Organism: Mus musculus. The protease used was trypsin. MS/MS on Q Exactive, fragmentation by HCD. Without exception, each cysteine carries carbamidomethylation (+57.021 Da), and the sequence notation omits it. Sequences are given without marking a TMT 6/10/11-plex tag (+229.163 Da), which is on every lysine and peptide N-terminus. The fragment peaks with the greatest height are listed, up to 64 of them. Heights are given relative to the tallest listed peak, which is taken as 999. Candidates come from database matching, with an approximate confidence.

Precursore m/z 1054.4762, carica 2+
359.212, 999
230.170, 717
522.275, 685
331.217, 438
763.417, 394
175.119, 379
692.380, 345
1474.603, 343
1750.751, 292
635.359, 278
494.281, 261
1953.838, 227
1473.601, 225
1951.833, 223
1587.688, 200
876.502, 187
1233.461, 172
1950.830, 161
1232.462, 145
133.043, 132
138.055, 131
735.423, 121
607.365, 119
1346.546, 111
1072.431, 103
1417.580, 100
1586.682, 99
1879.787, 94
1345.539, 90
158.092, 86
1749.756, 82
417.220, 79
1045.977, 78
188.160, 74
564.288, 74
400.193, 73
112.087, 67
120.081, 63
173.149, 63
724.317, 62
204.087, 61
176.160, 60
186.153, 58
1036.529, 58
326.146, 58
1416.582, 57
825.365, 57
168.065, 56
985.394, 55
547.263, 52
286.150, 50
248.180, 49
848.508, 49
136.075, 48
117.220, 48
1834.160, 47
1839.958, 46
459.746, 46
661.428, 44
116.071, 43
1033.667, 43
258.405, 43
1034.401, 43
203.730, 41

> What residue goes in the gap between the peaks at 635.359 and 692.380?
Delta = 57.021; match: glycine (G) (residue mass 57.021).

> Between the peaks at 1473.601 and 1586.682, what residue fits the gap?
Peak-to-peak difference 113.081; matches leucine or isoleucine (L/I), residue mass 113.084.

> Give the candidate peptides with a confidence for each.
EYLGAICSCTCFGGQR
Estimated confidence: high, 99%

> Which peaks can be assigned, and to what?
b1+ 359.212, whole tag 230.170, b2+ 522.275, a1+ 331.217, b5+ 763.417, y1+ 175.119, b4+ 692.380, y13+ iso1 1474.603, b3+ 635.359, a2+ 494.281, y13+ 1473.601, b6+ 876.502, y10+ iso1 1233.461, y10+ 1232.462, immonium C(cam) 133.043, a5+ 735.423, a3+ 607.365, y11+ iso1 1346.546, y9+ 1072.431, y14+ 1586.682, y11+ 1345.539, y1-NH3+ 158.092, y15+ 1749.756, y4+ 417.220, y5+ 564.288, y4-NH3+ 400.193, immonium R-NH3 112.087, immonium F 120.081, y6+ 724.317, b7+ 1036.529, y12+ 1416.582, y7+ 825.365, y8+ 985.394, y5-NH3+ 547.263, y2-NH3+ 286.150, a6+ 848.508, immonium Y 136.075

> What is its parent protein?
Fibronectin (Fn1, P11276), residues 2401 to 2416.